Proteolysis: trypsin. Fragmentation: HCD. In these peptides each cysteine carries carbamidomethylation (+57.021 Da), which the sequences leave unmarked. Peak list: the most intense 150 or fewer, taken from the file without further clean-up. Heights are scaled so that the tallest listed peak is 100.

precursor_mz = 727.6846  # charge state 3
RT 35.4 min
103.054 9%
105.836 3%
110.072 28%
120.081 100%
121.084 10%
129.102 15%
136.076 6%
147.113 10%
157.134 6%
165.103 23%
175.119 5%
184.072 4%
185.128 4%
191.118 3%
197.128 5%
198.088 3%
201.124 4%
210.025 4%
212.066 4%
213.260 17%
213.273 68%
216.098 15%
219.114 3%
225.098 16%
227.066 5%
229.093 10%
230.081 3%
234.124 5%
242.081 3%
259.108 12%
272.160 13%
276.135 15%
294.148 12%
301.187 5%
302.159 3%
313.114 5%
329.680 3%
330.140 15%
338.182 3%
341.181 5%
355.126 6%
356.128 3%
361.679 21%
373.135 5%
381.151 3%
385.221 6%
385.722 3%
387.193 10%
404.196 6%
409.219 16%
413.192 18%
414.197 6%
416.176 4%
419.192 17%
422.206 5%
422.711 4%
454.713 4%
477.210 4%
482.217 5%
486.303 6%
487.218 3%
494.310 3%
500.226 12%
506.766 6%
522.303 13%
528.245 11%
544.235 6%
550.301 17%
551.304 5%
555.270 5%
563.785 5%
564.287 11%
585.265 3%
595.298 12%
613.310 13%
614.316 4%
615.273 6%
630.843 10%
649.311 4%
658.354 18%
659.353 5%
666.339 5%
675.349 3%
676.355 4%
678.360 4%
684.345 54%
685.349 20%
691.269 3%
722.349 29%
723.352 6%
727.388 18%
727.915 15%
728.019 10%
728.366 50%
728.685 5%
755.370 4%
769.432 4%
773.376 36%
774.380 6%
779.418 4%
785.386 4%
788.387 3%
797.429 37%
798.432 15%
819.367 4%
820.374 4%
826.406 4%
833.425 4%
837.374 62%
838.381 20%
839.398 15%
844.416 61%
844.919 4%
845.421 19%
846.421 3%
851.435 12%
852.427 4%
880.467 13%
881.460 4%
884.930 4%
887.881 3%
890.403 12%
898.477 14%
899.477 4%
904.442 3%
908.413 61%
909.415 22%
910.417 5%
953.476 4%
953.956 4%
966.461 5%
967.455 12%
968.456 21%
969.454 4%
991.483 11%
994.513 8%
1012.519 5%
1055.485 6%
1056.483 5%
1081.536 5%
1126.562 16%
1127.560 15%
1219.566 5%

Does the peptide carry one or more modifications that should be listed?
Yes, it is modified: deamidation on N13 and oxidation on M18.

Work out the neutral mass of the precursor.
2180.032 Da, which is the difference m/z − 1.00728 multiplied by 3.

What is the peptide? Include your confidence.
FQHSLAITNNFAN[+0.9840]GDKQM[+15.9949]K (firm)

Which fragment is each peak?
mz,ion
110.072,H immonium
120.081,F immonium
121.084,F immonium isotope
129.102,y1-H2O+
147.113,y1+
157.134,LA-CO internal
185.128,LA internal
191.118,FA-CO internal
198.088,TN-H2O internal
201.124,SL internal
216.098,TN internal
219.114,FA internal
225.098,HS internal
229.093,NN internal
259.108,b2-NH3+
272.160,SLA internal
276.135,b2+
294.148,y2+
329.680,y6-CH4SO++
330.140,TNN internal
338.182,HSL internal
361.679,y6++
387.193,y7-CH4SO++
404.196,y3-H2O+
409.219,HSLA internal
413.192,b3+
414.197,b3+ isotope
416.176,N[+0.9840]GDK internal
419.192,y7++
422.206,y3+
422.711,y8-CH4SO++
454.713,y8++
477.210,TNNF internal
482.217,b4-H2O+
486.303,y4-CH4SO+
500.226,b4+
506.766,b9++
528.245,y9++
550.301,y4+
551.304,y4+ isotope
555.270,b10-NH3++
563.785,b10++
585.265,y10++
595.298,b5-H2O+
613.310,b5+
614.316,b5+ isotope
658.354,y6-CH4SO+
659.353,y6-CH4SO+ isotope
666.339,b6-H2O+
684.345,b6+
685.349,b6+ isotope
722.349,y6+
723.352,y6+ isotope
769.432,a7+
773.376,y7-CH4SO+
774.380,y7-CH4SO+ isotope
779.418,b7-H2O+
797.429,b7+
798.432,b7+ isotope
819.367,y7-H2O+
820.374,y7-H2O+ isotope
837.374,y7+
838.381,y7+ isotope
844.416,y8-CH4SO+
845.421,y8-CH4SO+ isotope
846.421,y8-CH4SO+ 2nd isotope
880.467,b8-H2O+
884.930,y16++
890.403,y8-H2O+
898.477,b8+
899.477,b8+ isotope
908.413,y8+
909.415,y8+ isotope
910.417,y8+ 2nd isotope
991.483,y9-CH4SO+
994.513,b9-H2O+
1012.519,b9+
1055.485,y9+
1056.483,y9+ isotope
1126.562,b10+
1127.560,b10+ isotope
1219.566,y11-CH4SO+

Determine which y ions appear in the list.
y1, y2, y3, y4, y6, y7, y8, y9, y10 and y16.

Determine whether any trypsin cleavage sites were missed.
The missed-cleavage count is 1, with no cut after K16.